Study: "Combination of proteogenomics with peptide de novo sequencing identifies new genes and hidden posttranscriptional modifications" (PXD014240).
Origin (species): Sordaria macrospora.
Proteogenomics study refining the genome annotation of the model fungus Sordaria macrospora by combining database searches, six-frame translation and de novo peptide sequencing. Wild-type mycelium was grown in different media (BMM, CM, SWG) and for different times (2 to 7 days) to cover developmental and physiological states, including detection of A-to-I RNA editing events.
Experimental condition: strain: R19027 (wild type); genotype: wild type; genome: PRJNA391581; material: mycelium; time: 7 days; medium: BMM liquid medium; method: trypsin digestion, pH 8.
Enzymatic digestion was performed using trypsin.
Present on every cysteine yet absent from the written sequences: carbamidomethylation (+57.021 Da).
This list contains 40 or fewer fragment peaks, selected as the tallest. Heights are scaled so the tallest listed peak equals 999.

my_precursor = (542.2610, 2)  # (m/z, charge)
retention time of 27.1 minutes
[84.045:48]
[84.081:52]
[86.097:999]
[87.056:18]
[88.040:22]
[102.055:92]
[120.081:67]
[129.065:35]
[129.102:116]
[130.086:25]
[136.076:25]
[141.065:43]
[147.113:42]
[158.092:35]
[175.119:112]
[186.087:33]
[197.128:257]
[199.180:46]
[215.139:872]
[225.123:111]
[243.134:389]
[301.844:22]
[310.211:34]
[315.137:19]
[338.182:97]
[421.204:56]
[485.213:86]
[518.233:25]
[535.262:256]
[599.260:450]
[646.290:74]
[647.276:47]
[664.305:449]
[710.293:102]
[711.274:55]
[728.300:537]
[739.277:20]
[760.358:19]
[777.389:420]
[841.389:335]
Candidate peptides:
1. ELLENM[+15.9949]YR (0.99)
Mods: oxidation on M6
Theoretical neutral mass: 1082.5066 Da
Precursor mass error: +0.7 ppm
Protein: Vacuolar protein sorting-associated protein 1 (SMACR_04485, A0A8S8ZX08)
Location: 660-667
Taxon: Sordaria macrospora
Order not fixed by the main ion series: E1-L2
Peak annotations: 84.045 E-H2O immonium, 86.097 L/I immonium, 87.056 N immonium, 102.055 a1, 136.076 Y immonium, 158.092 y1-NH3, 175.119 y1, 215.139 a2, 225.123 b2-H2O, 243.134 b2, 338.182 y2, 485.213 y3, 535.262 y4-CH4SO, 599.260 y4, 664.305 y5-CH4SO, 710.293 y5-H2O, 711.274 y5-NH3, 728.300 y5, 777.389 y6-CH4SO, 841.389 y6